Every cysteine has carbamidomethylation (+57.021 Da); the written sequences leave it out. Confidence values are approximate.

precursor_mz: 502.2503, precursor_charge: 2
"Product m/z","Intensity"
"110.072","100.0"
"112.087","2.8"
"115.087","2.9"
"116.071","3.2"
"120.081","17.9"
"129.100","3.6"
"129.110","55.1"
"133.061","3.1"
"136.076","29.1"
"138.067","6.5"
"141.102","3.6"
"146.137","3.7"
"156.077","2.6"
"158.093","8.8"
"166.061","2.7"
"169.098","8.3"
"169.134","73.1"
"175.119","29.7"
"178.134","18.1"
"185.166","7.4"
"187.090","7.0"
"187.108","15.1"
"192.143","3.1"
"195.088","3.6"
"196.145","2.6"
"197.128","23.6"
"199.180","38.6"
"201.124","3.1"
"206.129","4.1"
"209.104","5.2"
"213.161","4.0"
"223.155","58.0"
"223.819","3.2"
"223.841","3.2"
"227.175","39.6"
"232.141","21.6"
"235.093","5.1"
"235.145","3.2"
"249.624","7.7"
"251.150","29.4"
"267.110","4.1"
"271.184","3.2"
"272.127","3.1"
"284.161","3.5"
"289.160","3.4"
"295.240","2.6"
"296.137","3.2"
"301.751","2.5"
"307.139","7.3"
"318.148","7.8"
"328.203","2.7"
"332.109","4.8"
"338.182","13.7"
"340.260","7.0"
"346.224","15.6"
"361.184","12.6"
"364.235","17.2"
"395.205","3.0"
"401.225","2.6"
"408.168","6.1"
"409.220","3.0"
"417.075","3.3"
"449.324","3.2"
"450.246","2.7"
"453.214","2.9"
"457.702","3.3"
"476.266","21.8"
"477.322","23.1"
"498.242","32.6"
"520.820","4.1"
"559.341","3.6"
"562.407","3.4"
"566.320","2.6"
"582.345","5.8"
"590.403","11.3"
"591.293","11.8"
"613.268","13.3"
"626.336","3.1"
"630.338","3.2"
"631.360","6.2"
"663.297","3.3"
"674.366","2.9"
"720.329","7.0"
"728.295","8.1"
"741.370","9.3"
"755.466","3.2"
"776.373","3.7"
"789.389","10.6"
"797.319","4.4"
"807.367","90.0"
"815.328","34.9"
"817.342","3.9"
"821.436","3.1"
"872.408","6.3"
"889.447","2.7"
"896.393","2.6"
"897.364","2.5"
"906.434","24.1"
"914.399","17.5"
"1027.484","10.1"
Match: PVSEDMLGR (secure)
Elemental formula: C41H70N12O15S
Calculated monoisotopic mass: 1002.4804 Da
Precursor mass error: +5.6 ppm
Cleavages seen: 7 of 8
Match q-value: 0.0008
Annotated peaks: 175.119: y1; 232.141: y2; 476.266: y4; 591.293: y5; 720.329: y6; 807.367: y7; 906.434: y8; 197.128: b2; 284.161: b3; 158.093: y1-NH3; 169.134: a2; 332.109: internal-SED; 112.087: R-NH3 immonium

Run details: Sample from Homo sapiens. Sample conditions: material: brain tissue, entorhinal cortex; clinical group: Alzheimer's disease (Braak stage III-IV); extract: NAS-d3 chemical acetylation, unenriched peptides (global proteome and acetylome). The protease here was trypsin. Instrument = Q Exactive HF; fragmentation = HCD.